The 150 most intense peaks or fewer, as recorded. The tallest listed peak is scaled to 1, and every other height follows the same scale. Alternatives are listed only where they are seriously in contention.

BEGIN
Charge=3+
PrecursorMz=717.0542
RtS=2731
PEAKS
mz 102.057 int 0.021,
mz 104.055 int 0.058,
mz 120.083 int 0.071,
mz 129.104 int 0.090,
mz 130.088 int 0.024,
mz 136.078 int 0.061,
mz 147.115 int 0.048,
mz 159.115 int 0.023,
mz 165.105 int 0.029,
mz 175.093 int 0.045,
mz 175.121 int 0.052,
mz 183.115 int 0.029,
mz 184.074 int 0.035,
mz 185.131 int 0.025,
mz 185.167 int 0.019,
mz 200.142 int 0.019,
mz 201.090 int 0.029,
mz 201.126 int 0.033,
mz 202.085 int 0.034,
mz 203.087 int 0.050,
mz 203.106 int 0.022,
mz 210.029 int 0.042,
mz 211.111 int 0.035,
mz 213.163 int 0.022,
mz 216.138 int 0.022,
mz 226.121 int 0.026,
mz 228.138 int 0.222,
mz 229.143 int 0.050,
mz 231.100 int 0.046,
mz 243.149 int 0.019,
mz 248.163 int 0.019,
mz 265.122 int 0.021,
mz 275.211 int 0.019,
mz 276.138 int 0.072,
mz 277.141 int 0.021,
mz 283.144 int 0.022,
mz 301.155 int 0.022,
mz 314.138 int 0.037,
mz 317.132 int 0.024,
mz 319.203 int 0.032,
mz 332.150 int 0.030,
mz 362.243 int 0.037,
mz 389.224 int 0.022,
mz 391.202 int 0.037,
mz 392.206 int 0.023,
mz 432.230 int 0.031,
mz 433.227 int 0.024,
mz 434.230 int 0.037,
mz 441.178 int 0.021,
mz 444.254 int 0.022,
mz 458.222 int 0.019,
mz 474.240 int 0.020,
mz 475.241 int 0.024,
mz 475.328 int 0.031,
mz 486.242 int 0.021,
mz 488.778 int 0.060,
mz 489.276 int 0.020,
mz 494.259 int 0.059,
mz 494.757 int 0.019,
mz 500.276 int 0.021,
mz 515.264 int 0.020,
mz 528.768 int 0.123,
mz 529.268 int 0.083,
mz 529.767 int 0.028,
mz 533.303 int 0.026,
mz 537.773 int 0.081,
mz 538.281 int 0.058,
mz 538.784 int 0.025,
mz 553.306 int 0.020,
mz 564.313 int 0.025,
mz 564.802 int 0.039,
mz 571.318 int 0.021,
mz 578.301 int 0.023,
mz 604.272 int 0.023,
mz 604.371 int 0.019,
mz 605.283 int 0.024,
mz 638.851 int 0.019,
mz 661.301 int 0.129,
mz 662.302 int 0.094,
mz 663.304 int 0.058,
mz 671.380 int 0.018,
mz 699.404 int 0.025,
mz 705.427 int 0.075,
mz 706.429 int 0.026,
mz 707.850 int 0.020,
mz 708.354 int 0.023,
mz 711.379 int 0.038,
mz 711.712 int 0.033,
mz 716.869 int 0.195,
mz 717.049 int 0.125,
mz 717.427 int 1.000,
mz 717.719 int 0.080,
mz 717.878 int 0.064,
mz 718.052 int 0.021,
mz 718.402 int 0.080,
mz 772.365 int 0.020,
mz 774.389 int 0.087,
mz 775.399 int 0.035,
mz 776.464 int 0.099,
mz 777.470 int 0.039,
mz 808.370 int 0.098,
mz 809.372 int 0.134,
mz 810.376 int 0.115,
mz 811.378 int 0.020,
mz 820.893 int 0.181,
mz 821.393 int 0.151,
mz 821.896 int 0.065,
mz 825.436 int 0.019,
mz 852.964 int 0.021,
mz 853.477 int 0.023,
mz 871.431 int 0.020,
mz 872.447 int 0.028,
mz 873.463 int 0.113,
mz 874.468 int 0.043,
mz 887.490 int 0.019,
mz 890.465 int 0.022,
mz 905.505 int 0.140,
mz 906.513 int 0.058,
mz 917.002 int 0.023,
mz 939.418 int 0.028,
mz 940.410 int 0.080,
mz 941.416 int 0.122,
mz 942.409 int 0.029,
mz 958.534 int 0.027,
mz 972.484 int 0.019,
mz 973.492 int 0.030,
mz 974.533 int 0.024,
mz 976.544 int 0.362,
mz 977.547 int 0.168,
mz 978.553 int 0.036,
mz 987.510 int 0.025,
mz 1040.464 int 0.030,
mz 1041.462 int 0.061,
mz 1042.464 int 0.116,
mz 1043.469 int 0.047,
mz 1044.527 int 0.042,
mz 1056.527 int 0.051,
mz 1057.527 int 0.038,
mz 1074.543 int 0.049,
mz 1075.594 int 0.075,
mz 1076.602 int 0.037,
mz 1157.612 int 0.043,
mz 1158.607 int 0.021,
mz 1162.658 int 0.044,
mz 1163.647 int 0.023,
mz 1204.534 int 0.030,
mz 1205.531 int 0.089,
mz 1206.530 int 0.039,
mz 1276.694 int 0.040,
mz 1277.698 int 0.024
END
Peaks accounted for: y1 (147.115); y2 (275.211); y3 (362.243); y4 (475.328); y5 (604.371); y6 (705.427); y7 (776.464); y8 (905.505); y9 (976.544); y9++ (488.778); y10 (1075.594); y11 (1162.658); y12 (1276.694); y12++ (638.851); y16++ (852.964); y17++ (917.002); b2 (203.087); b3 (317.132); b6 (661.301); b7 (774.389); b8 (873.463); b9 (987.510); b9++ (494.259); b10 (1074.543); b10++ (537.773); y1-H2O (129.104); y1-NH3 (130.088); y8-H2O (887.490); y8-H2O++ (444.254); y9-H2O (958.534); b10-H2O (1056.527); b10-H2O++ (528.768); b11-H2O++ (578.301); a2 (175.093); prec-NH3+++ (711.379); prec+++ (717.049); internal LS-H2O (183.115); internal NS-H2O (184.074); internal LV-CO (185.167); internal AE (201.090); internal LS (201.126); internal NS (202.085); internal TE-CO (203.106); internal LV (213.163); internal SK (216.138); internal TE (231.100); internal NK (243.149); internal VNS-H2O (283.144); internal VNS (301.155); imm. E (102.057); imm. M (104.055); y9++ isotope (489.276); b9++ isotope (494.757); b10-H2O++ isotope (529.268); b10-H2O++ 2nd isotope (529.767); b6 isotope (662.302); b6 2nd isotope (663.304); y6 isotope (706.429); prec-NH3+++ isotope (711.712); b7 isotope (775.399); y7 isotope (777.470); b8 isotope (874.468); y8 isotope (906.513); y9 isotope (977.547); y9 2nd isotope (978.553); b10-H2O isotope (1057.527); y10 isotope (1076.602); y12 isotope (1277.698)
Peptide call: MANKTDLVNSVAEATELSKK [high]
Modified residues: none; Matched intensity: 43%; Cleavages seen: 17 of 19; Taxon: Brochothrix thermosphacta
Probable second peptide in the scan: LNYTMFGGDQER [z=2] - y1 (175.121); b2 (228.138); b3 (391.202); y7 (808.370); y8 (939.418); y9 (1040.464)

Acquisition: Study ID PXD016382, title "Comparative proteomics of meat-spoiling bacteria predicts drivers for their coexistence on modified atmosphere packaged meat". Experimental condition: material: bacterial cells; medium: meat simulation medium; time: exponential growth phase. Proteolysis was carried out with trypsin. Peptides were fragmented with HCD and the spectra were recorded on Q Exactive HF-X.